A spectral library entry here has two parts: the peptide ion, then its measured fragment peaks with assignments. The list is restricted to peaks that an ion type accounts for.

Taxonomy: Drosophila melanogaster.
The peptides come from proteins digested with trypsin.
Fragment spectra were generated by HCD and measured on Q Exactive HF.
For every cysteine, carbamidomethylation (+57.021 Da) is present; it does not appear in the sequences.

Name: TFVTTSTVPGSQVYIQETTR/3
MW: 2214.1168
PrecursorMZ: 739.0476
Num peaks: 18
175.1185 15 y(1)
201.1227 12 int(VT)
221.1287 46 a(2)
249.1230 34 b(2)
348.1926 10 b(3)
370.1722 24 int(PGSQ)
377.2139 11 y(3)
469.2424 12 int(PGSQV)
506.2596 17 y(4)
634.3160 49 y(5)
689.8500 21 y(12)^2+
747.4012 46 y(6)
819.4153 12 b(8)-H2O
910.4633 100 y(7)
1009.5249 33 y(8)
1206.6022 13 b(12)
1281.6427 11 y(11)
1378.6925 36 y(12)
ID confidence: very strong, 99%

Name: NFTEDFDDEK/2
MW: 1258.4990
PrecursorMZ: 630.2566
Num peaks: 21
88.0400 13 D immonium
102.0553 6 E immonium
120.0811 80 F immonium
129.1025 21 y(1)-H2O
130.0866 9 y(1)-NH3
147.1129 14 y(1)
234.1236 100 a(2)
245.0950 9 b(2)-NH3
258.1445 19 y(2)-H2O
262.1183 22 b(2)
276.1555 25 y(2)
346.1235 7 int(TED)
378.1287 6 int(DFD)
391.1817 19 y(3)
506.2097 13 y(4)
653.2782 24 y(5)
768.3043 23 y(6)
879.3350 9 y(7)-H2O
897.3492 22 y(7)
980.3895 6 y(8)-H2O
998.3954 52 y(8)
ID confidence: very strong, 99%

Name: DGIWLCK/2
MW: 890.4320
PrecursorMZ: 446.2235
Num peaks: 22
84.0814 4 K-NH3 immonium
86.0970 100 L/I immonium
88.0399 4 a(1)
129.1018 5 y(1)-H2O
130.0864 3 y(1)-NH3
133.0434 3 C(cam) immonium
143.1180 15 int(GI-CO)
145.0609 3 a(2)
147.1126 7 y(1)
159.0916 11 W immonium
171.1131 4 int(GI)
173.0558 5 b(2)
258.1449 2 a(3)
272.1765 5 int(IW-CO)
274.1217 2 int(LC)
289.1334 3 y(2)-H2O
295.1440 3 y(4)-NH3^2+
300.1713 5 int(IW)
307.1433 28 y(2)
420.2266 11 y(3)
460.2020 3 int(WLC)
606.3061 18 y(4)
ID confidence: very strong, 99%